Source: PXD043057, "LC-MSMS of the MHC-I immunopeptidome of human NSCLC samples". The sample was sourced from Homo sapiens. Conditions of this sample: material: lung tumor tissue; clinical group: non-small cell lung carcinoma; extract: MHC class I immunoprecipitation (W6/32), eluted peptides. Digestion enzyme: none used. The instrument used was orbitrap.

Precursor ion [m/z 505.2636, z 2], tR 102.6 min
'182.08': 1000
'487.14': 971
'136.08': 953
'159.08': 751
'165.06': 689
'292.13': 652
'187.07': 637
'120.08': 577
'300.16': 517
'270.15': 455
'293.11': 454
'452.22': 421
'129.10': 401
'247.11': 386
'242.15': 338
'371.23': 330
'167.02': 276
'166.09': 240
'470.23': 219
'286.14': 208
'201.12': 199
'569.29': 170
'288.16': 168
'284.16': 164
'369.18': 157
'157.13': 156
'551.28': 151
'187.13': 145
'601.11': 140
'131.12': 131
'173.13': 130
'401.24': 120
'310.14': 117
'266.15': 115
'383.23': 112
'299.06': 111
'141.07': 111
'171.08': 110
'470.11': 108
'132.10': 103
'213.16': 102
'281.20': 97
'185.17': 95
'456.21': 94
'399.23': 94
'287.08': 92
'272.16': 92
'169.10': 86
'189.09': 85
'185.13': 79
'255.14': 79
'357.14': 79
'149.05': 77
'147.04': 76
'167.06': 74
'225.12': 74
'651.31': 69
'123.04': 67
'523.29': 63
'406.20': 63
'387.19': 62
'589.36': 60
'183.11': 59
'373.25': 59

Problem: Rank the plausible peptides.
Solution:
#1 DALSTVLQY, 0.99

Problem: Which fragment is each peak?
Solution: 136.08 -> imm. Y; 159.08 -> a2; 182.08 -> y1; 187.07 -> b2; 270.15 -> int STV-H2O; 272.16 -> a3; 288.16 -> int STV; 292.13 -> y2-H2O; 293.11 -> y2-NH3; 300.16 -> b3; 310.14 -> y2; 369.18 -> b4-H2O; 387.19 -> b4; 401.24 -> int LSTV; 406.20 -> y3-NH3; 470.23 -> b5-H2O; 569.29 -> b6-H2O

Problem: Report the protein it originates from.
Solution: Eukaryotic translation initiation factor 3 subunit F (EIF3F, O00303), residues 281 to 289.

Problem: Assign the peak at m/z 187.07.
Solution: It is b2 at m/z 187.07: the first 2 residues (DA), charge 1+.

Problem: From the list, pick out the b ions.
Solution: b2, b3 and b4.